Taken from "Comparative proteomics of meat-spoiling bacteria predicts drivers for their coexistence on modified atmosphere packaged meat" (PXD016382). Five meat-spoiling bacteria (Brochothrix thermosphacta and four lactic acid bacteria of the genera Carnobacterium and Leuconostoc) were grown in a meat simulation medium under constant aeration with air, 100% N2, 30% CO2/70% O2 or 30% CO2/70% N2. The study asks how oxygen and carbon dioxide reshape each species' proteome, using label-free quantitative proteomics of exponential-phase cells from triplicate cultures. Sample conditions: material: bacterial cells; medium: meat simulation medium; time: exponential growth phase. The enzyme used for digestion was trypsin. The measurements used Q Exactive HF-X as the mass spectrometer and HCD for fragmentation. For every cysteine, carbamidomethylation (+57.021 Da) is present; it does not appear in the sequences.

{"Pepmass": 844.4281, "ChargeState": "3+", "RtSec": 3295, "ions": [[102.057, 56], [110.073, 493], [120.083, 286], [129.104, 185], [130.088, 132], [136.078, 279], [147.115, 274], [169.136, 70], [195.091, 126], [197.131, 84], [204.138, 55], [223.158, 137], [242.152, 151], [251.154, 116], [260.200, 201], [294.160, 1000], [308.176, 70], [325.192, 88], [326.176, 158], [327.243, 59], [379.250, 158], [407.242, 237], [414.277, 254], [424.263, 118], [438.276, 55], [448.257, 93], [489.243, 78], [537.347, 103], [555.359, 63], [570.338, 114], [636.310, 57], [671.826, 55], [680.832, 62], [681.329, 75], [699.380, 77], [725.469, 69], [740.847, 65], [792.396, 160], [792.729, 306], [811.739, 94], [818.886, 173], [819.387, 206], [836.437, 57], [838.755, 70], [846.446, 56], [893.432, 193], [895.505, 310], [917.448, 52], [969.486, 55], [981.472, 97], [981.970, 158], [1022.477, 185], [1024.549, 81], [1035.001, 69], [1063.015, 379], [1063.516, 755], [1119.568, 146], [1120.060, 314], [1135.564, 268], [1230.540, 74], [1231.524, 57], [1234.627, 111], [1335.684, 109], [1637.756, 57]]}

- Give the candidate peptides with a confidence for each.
    VGHIGMYRDETTFEPVEYFIK (prob. 99%)

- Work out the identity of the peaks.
  y1 (147.115), y2 (260.200), y3(2+) (204.138), y4 (570.338), y5 (699.380), y7 (895.505), y7(2+) (448.257), y8 (1024.549), y17(2+) (1063.015), y18(2+) (1119.568), y19(3+) (792.396), b3 (294.160), b4 (407.242), b12(2+) (680.832), b14(2+) (818.886), b17(2+) (981.472), y1-NH3 (130.088), b12-H2O(2+) (671.826), a2 (129.104), a4 (379.250), p-NH3(3+) (838.755), internal PV-CO (169.136), internal GH (195.091), internal PV (197.131), internal HI-CO (223.158), internal HI (251.154), internal GHI (308.176), internal EPV (326.176), internal PVEY (489.243), internal PVEYF (636.310), E immonium (102.057), H immonium (110.073), F immonium (120.083), Y immonium (136.078), b12(2+) M+1 (681.329), y19(3+) M+1 (792.729), b14(2+) M+1 (819.387), b17(2+) M+1 (981.970), y17(2+) M+1 (1063.516), y18(2+) M+1 (1120.060)